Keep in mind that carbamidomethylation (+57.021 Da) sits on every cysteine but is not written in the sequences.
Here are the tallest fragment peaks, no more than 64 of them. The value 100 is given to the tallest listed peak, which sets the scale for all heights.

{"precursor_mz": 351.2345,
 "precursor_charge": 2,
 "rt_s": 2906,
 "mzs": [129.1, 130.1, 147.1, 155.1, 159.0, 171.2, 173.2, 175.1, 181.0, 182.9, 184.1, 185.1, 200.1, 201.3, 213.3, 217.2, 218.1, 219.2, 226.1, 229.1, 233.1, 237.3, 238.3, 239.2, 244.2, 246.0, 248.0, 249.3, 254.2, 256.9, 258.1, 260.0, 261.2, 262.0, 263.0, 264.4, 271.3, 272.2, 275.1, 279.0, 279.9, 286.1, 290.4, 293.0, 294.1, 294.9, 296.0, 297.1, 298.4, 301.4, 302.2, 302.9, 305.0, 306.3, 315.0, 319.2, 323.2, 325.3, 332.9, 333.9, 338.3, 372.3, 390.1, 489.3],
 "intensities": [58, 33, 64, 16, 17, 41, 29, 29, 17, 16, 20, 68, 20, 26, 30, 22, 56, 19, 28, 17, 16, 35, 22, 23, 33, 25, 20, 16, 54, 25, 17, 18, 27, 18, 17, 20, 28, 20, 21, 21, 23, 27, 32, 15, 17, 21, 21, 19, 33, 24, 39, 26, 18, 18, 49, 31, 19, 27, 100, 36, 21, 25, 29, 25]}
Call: IVVATAK (98%)
Precursor error: +8.7 ppm | Share of listed intensity explained: 20% | Bond coverage: 5 of 6 | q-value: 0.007 | From protein: Multifunctional protein URA2 (URA2, P07259) | Residues the ladder does not order: I1-V2
Peaks accounted for:
129.1 y1-H2O
147.1 y1
185.1 a2
213.3 b2
218.1 y2
319.2 y3
390.1 y4
489.3 y5

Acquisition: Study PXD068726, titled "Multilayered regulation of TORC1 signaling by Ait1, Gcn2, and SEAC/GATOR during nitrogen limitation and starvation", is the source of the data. The sample originates from Saccharomyces cerevisiae. Protease used: trypsin. Measurements were performed with Orbitrap Fusion Lumos as the instrument. Fragment masses are of low resolution, good to about 0.5 m/z.